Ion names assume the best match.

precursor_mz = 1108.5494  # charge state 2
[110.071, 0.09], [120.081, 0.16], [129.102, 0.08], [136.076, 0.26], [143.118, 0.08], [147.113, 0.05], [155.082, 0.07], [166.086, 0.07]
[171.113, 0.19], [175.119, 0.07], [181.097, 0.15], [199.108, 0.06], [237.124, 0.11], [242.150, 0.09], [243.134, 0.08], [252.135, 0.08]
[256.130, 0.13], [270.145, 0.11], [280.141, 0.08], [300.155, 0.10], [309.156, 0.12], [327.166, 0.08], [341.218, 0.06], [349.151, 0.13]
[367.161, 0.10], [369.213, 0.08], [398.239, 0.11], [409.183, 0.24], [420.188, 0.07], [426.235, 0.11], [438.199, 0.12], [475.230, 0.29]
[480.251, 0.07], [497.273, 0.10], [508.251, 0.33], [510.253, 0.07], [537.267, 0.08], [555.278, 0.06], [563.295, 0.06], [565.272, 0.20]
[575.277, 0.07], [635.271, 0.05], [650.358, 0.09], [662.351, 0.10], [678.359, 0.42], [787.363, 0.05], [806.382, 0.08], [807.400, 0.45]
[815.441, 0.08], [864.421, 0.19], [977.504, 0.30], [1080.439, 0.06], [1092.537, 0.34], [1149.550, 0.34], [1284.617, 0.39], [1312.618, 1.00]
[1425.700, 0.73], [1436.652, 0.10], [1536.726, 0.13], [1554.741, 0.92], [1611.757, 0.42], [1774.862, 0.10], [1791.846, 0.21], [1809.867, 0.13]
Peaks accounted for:
166.086: y1
237.124: y2
662.351: y7
280.141: b3
409.183: b4
508.251: b5
565.272: b6
678.359: b7
807.400: b8
864.421: b9
977.504: b10
1092.537: b11
1149.550: b12
575.277: b12 2+
1312.618: b13
1425.700: b14
1554.741: b15
1611.757: b16
806.382: b16 2+
1809.867: b18
1536.726: b15-H2O
1791.846: b18-H2O
650.358: a7
1284.617: a13
143.118: int(GI-CO)
155.082: int(GP)
171.113: int(GI)
181.097: int(PT-H2O)
199.108: int(PT)
242.150: int(AVA)
243.134: int(IE)
252.135: int(PTA-H2O)
256.130: int(GPT)
270.145: int(PTA)
300.155: int(GIE)
327.166: int(GPTA)
369.213: int(PTAV)
110.071: immonium H
120.081: immonium F
136.076: immonium Y
Top candidate: AAHEVGIEGLDGYLEGPTAVAF - 0.99
Formula: C100H150N24O33 | Monoisotopic mass: 2215.0797 Da | Precursor mass error: +2.0 ppm | Intensity explained: 81% | Bond coverage: 17 of 21 | Observed mass: 2215.084 Da | Specificity: one end was not made by the enzyme

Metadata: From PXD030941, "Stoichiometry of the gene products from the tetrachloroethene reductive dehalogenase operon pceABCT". Peptides were generated by digestion with trypsin. Acquired on Orbitrap Exploris 480.